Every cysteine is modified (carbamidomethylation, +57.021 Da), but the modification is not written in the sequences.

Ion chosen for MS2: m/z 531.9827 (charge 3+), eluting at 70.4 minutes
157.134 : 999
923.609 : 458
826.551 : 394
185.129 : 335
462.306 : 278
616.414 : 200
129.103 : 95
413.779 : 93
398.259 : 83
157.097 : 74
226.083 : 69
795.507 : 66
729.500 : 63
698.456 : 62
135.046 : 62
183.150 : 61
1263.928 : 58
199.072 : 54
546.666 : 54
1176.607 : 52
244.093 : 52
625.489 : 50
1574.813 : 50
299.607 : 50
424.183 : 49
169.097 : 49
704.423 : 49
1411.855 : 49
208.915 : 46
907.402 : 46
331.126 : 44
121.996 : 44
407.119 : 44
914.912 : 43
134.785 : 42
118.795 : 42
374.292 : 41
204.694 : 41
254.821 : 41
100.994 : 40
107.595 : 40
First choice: ALVGSENPPLTVIRK - 0.90
Modifications: none; Formula: C71H124N20O21; Theoretical neutral mass: 1592.9250 Da; Mass error: +0.8 ppm; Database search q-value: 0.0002; From protein: Ras GTPase-activating-like protein IQGAP2 (Iqgap2, Q3UQ44); Protein positions: 772-786; Observed mass: 1592.926 Da; Residues the ladder does not order: A1-L2, V3-N7, T11-K15
Identified fragments:
ion	m/z
y1-18	129.103
internal-VG	157.097
a2	157.134
b2	185.129
internal-EN-18	226.083
internal-EN	244.093
internal-SEN	331.126
y7^2	413.779
y8^2	462.306
y5	616.414
y6	729.500
y7	826.551
y8	923.609

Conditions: organism=Mus musculus. Experimental condition: fraction: SAX fraction pH 11. The digesting enzyme was trypsin. Peptide fragmentation: HCD.